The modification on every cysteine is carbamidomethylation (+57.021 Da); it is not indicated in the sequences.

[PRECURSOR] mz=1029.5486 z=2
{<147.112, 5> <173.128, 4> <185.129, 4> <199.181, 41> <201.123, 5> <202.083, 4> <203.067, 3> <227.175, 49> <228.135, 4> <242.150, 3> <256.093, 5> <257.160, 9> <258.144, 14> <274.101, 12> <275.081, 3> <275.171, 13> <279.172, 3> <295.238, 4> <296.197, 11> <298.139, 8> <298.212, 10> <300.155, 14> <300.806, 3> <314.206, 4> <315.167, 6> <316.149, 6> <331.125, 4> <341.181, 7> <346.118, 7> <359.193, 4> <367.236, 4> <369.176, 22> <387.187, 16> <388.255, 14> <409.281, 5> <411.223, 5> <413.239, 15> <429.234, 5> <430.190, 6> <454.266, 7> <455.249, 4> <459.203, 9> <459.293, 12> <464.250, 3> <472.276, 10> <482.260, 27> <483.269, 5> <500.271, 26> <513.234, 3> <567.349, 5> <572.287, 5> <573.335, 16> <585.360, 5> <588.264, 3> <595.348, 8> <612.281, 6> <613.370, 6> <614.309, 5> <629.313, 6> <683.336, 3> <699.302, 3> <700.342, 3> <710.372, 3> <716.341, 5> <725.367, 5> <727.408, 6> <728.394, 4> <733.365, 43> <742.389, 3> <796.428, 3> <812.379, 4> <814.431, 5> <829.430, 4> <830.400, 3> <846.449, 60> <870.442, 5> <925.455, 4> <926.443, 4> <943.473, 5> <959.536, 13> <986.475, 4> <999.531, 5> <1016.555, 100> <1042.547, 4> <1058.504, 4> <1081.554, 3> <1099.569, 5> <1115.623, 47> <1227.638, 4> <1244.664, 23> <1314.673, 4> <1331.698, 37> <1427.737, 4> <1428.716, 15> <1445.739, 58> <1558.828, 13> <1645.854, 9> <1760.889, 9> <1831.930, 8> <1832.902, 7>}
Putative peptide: ILADSINSEVGILCNALQK, 0.99
Molecular formula: C88H152N24O30S | Precursor mass error: -0.0 ppm | Intensity explained: 82% | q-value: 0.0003 | Protein match: Phenylalanine-4-hydroxylase (Pah, P04176) | Position in protein: 432-450 | Protein's organism: Rattus norvegicus
Ion assignments:
y1+	147.112
SI-CO internal	173.128
LA internal	185.129
a2+	199.181
SI internal	201.123
NS internal	202.083
DS internal	203.067
b2+	227.175
IN internal	228.135
LQ internal	242.150
ADS-H2O internal	256.093
y2-H2O+	257.160
y2-NH3+	258.144
ADS internal	274.101
CN internal	275.081
y2+	275.171
DSI-H2O internal	298.139
b3+	298.212
LAD internal	300.155
SIN internal	315.167
DSI internal	316.149
NSE internal	331.125
CNA internal	346.118
LADS internal	387.187
y3+	388.255
b4+	413.239
DSIN internal	430.190
LCNA internal	459.203
y4+	459.293
a5+	472.276
b5-H2O+	482.260
b5+	500.271
y5+	573.335
b6-H2O+	595.348
b7-NH3+	710.372
y6-NH3+	716.341
y6+	733.365
b8-H2O+	796.428
b8+	814.431
y7-NH3+	829.430
y7+	846.449
b9-H2O+	925.455
b9-NH3+	926.443
b9+	943.473
y8+	959.536
y9-NH3+	999.531
y9+	1016.555
b10+	1042.547
b11-H2O+	1081.554
b11+	1099.569
y10+	1115.623
y11-NH3+	1227.638
y11+	1244.664
y12-NH3+	1314.673
y12+	1331.698
y13-H2O+	1427.737
y13-NH3+	1428.716
y13+	1445.739
y14+	1558.828
y15+	1645.854
y16+	1760.889
y17+	1831.930

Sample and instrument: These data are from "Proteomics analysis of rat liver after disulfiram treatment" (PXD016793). Taxon: Rattus norvegicus. Conditions of this sample: strain: Sprague-Dawley; material: liver; treatment: disulfiram; dose: 100 mg/kg body weight; medium: standard diet; time: 12 weeks. Peptides were generated by digestion with trypsin. Instrument = Q Exactive; fragmentation = HCD.